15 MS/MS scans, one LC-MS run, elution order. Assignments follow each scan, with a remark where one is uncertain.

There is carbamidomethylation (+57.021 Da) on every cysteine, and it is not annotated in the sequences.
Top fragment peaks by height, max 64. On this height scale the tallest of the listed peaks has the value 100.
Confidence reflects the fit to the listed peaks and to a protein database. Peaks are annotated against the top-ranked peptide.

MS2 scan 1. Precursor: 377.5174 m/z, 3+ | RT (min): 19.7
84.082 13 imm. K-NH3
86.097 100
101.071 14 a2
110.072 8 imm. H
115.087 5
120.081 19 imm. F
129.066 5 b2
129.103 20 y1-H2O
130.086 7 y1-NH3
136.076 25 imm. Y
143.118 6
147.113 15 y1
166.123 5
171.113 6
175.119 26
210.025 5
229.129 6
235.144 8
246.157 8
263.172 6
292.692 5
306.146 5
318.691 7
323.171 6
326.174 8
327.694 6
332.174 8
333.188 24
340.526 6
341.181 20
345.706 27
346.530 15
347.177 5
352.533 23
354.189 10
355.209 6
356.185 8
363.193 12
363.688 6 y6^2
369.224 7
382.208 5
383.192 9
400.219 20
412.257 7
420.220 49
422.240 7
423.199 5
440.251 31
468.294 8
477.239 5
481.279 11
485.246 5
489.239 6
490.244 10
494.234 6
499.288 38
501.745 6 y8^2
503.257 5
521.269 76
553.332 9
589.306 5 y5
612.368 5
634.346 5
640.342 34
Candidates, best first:
1) GAFEHHAAYK, probability 90%
Mods: none; Chemical formula: C52H71N15O14; Backbone bonds with an ion: 4 of 9; Taxon: Ectocarpus siliculosus

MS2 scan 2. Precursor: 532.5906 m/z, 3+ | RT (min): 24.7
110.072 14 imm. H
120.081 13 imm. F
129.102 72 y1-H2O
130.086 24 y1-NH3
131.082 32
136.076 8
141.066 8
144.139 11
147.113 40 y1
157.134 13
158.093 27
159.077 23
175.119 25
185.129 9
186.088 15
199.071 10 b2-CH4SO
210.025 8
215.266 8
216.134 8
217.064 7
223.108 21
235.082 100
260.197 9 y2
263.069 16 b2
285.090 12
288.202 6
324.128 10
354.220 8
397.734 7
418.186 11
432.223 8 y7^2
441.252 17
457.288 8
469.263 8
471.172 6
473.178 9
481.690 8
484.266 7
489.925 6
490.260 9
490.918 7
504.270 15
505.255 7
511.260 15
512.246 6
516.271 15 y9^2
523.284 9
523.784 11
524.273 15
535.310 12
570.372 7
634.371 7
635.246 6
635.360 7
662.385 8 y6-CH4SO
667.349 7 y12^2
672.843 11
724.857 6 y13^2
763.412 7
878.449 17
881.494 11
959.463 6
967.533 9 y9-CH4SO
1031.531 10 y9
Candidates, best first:
1) M[Oxidation]DSSKPAHM[Oxidation]TAFLK, probability 90%
Mods: oxidation on M1 and oxidation on M9; Chemical formula: C68H110N18O22S2; Backbone bonds with an ion: 6 of 13; Taxon: Ectocarpus siliculosus

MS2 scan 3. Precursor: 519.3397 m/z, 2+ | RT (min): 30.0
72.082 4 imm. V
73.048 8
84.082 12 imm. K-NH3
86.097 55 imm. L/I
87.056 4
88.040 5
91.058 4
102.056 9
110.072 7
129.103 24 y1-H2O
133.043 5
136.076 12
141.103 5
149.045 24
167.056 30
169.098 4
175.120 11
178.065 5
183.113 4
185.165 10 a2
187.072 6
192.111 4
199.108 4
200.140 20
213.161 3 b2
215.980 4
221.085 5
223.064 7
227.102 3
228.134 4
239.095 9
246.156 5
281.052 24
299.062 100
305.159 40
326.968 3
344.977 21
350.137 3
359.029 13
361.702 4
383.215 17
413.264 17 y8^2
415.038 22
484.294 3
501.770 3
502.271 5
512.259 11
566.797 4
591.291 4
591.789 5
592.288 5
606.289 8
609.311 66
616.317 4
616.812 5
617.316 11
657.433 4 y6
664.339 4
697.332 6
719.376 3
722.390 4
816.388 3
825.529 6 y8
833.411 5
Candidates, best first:
1) VIPASVVKPK, probability 60%
2) none of these, probability 40%

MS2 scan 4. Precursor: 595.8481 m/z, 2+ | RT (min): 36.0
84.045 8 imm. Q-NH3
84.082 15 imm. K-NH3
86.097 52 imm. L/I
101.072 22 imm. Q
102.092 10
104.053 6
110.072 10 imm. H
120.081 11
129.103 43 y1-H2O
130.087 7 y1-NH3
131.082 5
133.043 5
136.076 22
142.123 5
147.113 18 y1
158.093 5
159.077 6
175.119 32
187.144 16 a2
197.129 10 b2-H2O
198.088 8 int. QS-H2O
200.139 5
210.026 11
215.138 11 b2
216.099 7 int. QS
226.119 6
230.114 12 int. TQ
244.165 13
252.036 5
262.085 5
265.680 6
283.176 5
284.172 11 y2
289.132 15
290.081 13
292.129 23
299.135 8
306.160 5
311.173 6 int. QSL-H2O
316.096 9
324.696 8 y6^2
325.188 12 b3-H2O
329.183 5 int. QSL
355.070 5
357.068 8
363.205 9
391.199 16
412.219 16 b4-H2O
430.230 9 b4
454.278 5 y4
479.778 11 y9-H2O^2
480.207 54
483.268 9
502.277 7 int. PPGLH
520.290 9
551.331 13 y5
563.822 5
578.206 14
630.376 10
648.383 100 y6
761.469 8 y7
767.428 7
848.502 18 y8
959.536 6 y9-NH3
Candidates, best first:
1) LTQSLPPGLHK, probability 99%
Mods: none; Chemical formula: C54H91N15O15; Backbone bonds with an ion: 8 of 10; Taxon: Ectocarpus siliculosus

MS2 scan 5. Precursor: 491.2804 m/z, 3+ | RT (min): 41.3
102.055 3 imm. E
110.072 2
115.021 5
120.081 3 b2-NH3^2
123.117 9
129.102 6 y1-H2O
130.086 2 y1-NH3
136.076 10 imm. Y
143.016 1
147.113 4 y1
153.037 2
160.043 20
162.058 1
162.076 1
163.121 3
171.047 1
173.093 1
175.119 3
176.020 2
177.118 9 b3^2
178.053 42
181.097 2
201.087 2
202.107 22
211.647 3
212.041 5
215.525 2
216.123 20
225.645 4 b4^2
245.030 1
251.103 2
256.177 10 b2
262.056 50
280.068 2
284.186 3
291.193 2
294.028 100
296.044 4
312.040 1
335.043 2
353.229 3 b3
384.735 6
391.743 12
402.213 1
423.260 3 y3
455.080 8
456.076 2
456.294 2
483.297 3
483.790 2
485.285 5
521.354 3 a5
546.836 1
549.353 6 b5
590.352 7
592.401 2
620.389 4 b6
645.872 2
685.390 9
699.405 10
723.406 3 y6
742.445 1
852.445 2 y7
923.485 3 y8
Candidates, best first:
1) RVPPVAENSVYIK, probability 90%
Mods: none; Chemical formula: C67H110N18O19; Backbone bonds with an ion: 8 of 12; Taxon: Ectocarpus siliculosus

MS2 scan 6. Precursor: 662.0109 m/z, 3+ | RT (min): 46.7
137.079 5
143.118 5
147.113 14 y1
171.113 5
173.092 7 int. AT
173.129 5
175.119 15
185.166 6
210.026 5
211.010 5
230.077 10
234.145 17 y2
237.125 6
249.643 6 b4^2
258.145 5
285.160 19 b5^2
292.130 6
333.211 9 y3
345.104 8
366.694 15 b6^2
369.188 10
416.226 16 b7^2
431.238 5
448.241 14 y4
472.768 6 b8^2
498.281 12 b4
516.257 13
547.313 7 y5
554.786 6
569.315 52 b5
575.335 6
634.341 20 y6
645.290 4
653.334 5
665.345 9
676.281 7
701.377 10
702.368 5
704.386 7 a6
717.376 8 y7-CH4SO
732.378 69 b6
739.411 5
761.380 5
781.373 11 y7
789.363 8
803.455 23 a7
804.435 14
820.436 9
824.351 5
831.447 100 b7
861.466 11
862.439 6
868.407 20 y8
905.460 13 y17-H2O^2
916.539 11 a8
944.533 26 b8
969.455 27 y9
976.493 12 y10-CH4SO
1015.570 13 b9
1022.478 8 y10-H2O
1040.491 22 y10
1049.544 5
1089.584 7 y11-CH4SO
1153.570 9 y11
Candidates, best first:
1) RVNQAYVIATSM[Oxidation]SVDVSK, probability 99%
Mods: oxidation on M12; Chemical formula: C84H142N24O29S; Backbone bonds with an ion: 14 of 17; Taxon: Ectocarpus siliculosus

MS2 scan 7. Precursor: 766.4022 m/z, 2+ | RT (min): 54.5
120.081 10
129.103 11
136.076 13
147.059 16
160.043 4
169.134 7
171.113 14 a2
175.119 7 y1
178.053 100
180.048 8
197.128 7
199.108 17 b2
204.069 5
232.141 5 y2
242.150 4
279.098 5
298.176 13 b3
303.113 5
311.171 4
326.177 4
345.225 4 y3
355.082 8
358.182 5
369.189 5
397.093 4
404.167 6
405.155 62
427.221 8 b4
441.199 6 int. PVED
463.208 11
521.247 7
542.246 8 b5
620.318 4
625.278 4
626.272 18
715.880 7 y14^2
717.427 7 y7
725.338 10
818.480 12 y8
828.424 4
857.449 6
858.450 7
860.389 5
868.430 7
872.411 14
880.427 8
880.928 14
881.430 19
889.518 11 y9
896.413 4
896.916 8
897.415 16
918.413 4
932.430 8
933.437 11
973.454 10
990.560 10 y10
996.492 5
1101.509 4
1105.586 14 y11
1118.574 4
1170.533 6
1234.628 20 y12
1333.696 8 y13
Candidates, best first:
1) TPVEDTATSTALLGR, probability 99%
Mods: none; Chemical formula: C64H110N18O25; Backbone bonds with an ion: 11 of 14; Taxon: Ectocarpus siliculosus

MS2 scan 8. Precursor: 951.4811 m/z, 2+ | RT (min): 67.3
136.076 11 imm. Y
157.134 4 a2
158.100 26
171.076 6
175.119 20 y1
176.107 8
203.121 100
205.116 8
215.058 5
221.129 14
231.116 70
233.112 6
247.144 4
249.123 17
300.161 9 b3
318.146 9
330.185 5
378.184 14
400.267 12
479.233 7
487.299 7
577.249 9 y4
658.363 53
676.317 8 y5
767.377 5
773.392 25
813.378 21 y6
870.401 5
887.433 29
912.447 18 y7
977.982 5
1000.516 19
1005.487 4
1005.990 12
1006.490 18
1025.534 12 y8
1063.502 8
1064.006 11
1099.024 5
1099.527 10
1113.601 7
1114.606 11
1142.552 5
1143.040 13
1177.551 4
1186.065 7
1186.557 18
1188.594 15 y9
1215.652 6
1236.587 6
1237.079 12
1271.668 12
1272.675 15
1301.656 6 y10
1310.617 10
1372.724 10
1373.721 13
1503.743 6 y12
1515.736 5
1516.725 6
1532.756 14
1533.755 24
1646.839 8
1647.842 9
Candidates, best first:
1) ALDVDSLYIVHVQCNR, probability 99%
Mods: only the fixed ones; Chemical formula: C82H132N24O26S; Backbone bonds with an ion: 10 of 15; Taxon: Ectocarpus siliculosus

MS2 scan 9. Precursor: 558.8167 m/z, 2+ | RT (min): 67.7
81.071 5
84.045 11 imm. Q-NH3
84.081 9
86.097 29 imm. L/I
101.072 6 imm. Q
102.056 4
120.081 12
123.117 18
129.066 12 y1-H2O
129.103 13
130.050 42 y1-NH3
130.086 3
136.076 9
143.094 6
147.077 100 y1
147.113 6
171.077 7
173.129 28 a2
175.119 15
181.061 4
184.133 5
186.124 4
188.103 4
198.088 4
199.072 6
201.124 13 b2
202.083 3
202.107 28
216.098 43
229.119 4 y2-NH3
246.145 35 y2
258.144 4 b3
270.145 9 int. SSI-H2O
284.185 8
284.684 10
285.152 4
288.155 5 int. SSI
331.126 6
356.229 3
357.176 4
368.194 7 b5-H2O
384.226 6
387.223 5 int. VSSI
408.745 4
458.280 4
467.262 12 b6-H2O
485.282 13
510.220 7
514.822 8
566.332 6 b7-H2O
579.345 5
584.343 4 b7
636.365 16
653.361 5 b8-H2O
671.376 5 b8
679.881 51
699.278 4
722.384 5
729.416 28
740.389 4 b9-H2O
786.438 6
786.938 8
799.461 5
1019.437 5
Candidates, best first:
1) TVGAGVVSSIVQ, probability 99%
Mods: none; Chemical formula: C48H85N13O17; Backbone bonds with an ion: 6 of 11; Taxon: Ectocarpus siliculosus

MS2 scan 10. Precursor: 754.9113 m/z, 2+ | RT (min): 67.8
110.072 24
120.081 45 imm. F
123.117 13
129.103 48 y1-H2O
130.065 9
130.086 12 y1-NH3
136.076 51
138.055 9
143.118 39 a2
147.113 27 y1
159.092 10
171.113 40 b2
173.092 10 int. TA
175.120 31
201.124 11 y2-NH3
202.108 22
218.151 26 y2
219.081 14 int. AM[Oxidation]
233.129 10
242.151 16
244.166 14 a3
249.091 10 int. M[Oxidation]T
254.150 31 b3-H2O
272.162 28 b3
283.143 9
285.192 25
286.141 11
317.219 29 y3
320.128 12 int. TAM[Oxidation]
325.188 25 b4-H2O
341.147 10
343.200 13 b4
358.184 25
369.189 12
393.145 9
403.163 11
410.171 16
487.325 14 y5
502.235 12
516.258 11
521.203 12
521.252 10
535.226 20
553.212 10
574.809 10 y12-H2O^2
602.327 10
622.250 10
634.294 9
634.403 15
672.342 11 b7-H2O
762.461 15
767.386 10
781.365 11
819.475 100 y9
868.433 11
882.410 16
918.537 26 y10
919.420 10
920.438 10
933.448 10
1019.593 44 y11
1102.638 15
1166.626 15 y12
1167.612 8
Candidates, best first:
1) GITAM[Oxidation]TVGGAFGIVAK, probability 99%
Mods: oxidation on M5; Chemical formula: C67H113N17O20S; Backbone bonds with an ion: 10 of 15; Taxon: Ectocarpus siliculosus

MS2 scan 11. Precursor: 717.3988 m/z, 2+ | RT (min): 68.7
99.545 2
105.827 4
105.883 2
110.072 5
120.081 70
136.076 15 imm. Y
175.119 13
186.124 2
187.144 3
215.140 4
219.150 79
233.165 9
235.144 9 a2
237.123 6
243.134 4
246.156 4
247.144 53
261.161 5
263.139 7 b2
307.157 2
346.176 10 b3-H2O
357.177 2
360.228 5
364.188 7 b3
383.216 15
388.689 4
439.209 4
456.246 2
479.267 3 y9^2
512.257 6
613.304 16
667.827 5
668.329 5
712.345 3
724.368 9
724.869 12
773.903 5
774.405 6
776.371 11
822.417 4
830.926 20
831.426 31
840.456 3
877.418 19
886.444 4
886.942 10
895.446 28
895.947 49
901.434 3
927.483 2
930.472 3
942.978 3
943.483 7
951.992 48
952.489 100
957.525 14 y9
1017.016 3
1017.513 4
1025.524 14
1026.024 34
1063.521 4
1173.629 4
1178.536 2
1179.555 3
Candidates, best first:
1) YVTIPEGVTIDVK, probability 90%
Mods: none; Chemical formula: C66H108N14O21; Backbone bonds with an ion: 3 of 12; Taxon: Ectocarpus siliculosus
Another precursor seems to contribute: VFLENVIRDSVTYTEHAR (3+, m/z 717.04): 175.119: y1 | 246.156: y2 | 247.144: b2 | 360.228: b3 | 383.216: y3 | 512.257: y4 | 613.304: y5 | 776.371: y6 | 877.418: y7 | 1063.521: y9 | 1173.629: b10 | 1178.536: y10

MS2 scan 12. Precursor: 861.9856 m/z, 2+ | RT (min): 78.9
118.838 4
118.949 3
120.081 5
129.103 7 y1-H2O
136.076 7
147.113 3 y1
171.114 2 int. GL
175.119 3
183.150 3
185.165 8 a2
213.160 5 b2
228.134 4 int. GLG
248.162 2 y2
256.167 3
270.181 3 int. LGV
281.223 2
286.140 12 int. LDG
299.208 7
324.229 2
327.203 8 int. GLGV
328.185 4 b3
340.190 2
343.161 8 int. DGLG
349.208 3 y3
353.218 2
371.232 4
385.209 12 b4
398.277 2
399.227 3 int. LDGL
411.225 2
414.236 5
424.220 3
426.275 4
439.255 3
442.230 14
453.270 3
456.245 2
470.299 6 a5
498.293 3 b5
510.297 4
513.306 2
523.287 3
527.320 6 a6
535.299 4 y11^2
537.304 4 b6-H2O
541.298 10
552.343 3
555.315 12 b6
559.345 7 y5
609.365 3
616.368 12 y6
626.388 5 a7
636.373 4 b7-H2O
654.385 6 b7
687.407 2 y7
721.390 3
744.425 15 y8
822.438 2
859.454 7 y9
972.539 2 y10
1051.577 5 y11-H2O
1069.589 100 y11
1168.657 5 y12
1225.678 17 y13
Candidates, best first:
1) VLDGLGVPIDGAGPLTTK, probability 99%
Mods: none; Chemical formula: C77H131N19O25; Backbone bonds with an ion: 15 of 17; Taxon: Ectocarpus siliculosus

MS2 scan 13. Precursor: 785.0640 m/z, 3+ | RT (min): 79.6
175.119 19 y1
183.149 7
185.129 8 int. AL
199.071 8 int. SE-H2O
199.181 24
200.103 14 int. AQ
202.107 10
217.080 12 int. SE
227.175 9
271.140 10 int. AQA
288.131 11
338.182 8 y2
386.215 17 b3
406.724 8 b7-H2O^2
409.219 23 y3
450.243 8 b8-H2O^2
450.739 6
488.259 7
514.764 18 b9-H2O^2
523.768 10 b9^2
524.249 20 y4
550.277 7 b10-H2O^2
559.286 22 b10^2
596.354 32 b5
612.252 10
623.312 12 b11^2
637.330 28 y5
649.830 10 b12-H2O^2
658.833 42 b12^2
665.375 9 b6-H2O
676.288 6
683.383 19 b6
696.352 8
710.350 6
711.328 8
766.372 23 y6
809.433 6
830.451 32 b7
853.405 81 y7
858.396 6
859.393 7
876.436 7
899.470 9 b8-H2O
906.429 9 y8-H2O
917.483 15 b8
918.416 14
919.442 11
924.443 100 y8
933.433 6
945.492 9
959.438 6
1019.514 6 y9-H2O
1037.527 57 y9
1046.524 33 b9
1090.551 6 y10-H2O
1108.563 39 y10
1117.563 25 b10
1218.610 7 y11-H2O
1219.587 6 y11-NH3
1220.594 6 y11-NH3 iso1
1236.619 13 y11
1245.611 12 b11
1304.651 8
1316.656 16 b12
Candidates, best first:
1) RQTPISFSEAQALASELDAYR, probability 99%
Mods: none; Chemical formula: C102H161N29O35; Backbone bonds with an ion: 17 of 20; Taxon: Ectocarpus siliculosus

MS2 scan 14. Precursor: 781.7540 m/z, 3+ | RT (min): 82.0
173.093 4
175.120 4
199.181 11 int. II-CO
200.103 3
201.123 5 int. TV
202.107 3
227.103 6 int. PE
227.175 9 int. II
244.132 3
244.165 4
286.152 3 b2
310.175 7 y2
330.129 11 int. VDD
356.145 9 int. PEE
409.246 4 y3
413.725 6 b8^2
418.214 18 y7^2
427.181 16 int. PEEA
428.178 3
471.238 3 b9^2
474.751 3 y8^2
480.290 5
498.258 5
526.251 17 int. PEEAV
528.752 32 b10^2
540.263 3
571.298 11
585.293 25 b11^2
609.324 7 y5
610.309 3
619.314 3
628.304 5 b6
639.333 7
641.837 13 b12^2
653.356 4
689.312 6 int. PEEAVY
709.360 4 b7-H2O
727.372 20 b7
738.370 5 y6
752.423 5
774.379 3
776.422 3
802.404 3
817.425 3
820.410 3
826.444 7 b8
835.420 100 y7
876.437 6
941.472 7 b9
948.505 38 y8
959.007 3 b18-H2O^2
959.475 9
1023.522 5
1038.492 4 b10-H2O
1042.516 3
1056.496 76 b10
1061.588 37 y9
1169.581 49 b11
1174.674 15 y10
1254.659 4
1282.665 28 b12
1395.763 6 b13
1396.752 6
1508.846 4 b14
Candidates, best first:
1) ERPSGTVVDDIIILPEEAVYK, probability 99%
Mods: none; Chemical formula: C105H171N25O35; Backbone bonds with an ion: 14 of 20; Taxon: Ectocarpus siliculosus

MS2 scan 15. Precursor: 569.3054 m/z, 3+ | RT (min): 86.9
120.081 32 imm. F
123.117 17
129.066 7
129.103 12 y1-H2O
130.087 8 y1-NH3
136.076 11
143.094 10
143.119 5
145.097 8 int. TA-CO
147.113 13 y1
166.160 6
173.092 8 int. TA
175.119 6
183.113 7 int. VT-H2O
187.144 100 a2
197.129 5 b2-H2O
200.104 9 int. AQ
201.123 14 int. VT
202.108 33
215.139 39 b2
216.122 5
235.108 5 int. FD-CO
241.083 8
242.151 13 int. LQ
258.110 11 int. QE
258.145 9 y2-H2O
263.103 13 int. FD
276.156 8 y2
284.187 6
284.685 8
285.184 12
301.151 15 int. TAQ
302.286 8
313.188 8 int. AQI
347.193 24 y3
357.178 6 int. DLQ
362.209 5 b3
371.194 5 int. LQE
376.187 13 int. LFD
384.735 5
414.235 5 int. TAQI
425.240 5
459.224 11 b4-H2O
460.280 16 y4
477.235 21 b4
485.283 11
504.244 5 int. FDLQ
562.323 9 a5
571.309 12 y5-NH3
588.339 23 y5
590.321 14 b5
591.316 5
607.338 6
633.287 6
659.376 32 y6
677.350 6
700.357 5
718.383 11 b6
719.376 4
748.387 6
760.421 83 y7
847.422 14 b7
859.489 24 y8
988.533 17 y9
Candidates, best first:
1) TLFDLQEVTAQIAEK, probability 99%
Mods: none; Chemical formula: C76H124N18O26; Backbone bonds with an ion: 13 of 14; Taxon: Ectocarpus siliculosus

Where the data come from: The sample originates from Ectocarpus siliculosus. Sample details: strain: Ec32; material: histones from isolated nuclei; extract: acid-extracted histones, SDS-PAGE gel band, protease digest. enzyme=trypsin. Mass spectrometer: Q Exactive HF-X. Fragmentation method: HCD.